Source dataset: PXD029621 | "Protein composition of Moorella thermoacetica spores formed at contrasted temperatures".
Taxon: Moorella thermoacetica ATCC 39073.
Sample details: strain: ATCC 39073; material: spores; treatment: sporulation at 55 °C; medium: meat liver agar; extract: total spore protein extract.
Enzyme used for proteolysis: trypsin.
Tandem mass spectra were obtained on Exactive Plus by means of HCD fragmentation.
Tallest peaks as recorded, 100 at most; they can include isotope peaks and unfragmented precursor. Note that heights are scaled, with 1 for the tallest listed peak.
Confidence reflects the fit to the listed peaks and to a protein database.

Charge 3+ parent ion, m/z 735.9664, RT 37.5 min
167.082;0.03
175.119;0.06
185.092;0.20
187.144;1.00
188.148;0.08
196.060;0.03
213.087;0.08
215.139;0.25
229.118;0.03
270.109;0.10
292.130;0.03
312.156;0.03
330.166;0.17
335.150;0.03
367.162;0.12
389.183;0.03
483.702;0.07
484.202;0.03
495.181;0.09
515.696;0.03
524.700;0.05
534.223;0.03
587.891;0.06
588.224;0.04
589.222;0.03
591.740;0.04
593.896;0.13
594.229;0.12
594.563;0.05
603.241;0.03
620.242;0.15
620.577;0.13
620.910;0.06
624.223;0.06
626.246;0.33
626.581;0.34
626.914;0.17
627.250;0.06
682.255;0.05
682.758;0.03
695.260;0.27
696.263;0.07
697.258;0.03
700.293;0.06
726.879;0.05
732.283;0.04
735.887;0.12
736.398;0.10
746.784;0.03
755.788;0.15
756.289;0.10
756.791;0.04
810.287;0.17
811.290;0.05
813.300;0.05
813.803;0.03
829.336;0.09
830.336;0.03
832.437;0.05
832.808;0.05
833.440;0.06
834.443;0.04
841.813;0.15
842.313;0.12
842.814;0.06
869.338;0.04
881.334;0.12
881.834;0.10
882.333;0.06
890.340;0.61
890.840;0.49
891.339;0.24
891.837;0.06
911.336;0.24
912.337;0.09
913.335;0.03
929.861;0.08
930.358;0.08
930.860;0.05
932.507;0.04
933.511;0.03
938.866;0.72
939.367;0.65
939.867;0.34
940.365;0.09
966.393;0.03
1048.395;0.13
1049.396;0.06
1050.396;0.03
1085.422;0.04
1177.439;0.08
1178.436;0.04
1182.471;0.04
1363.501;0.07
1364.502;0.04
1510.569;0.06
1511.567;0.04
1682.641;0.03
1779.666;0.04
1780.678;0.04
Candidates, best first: {"TLDPPGDFGEEHTDAEC[Carbamidomethyl]C[Carbamidomethyl]R": "99%"}
Modifications: carbamidomethylation on C17 and carbamidomethylation on C18
Formula: C89H132N26O36S2
Matched intensity: 83%
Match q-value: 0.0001
Measured neutral mass: 2204.877 Da
Ions assigned: 187.144 [a2], 938.866 [y16^2+], 939.367 [y16^2+ isotope], 890.340 [y15^2+], 890.840 [y15^2+ isotope], 939.867 [y16^2+ 2nd isotope], 626.581 [y16^3+ isotope], 626.246 [y16^3+], 695.260 [y5], 215.139 [b2], 911.336 [y7], 891.339 [y15^2+ 2nd isotope], 185.092 [int(DP-CO)], 330.166 [b3], 626.914 [y16^3+ 2nd isotope], 810.287 [y6], 755.788 [y12^2+], 841.813 [y14^2+], 1048.395 [y8], 842.313 [y14^2+ isotope], 881.334 [y15-H2O^2+], 367.162 [int(DPPG)], 881.834 [y15-H2O^2+ isotope], 756.289 [y12^2+ isotope], 270.109 [int(PGD)], 495.181 [y3], 912.337 [y7 isotope], 940.365 [y16^2+ 3rd isotope], 929.861 [y16-H2O^2+], 188.148 [a2 isotope], 930.358 [y16-H2O^2+ isotope], 213.087 [int(DP)], 1177.439 [y9], 696.263 [y5 isotope], 1363.501 [y11], 891.837 [y15^2+ 3rd isotope], 624.223 [y4], 1510.569 [y12], 1049.396 [y8 isotope], 175.119 [y1], 627.250 [y16^3+ 3rd isotope], 882.333 [y15-H2O^2+ 2nd isotope], 842.814 [y14^2+ 2nd isotope], 811.290 [y6 isotope], 813.300 [y13^2+], 930.860 [y16-H2O^2+ 2nd isotope], 682.255 [y11^2+], 524.700 [y8^2+], 832.808 [y14-H2O^2+], 1779.666 [y15], 1364.502 [y11 isotope], 756.791 [y12^2+ 2nd isotope], 1511.567 [y12 isotope], 1780.678 [y15 isotope], 1178.436 [y9 isotope], 603.241 [int(PGDFGE)], 813.803 [y13^2+ isotope], 746.784 [y12-H2O^2+], 913.335 [y7 2nd isotope], 229.118 [int(LD)], 682.758 [y11^2+ isotope], 312.156 [b3-H2O], 335.150 [y2], 515.696 [y8-H2O^2+], 1050.396 [y8 2nd isotope]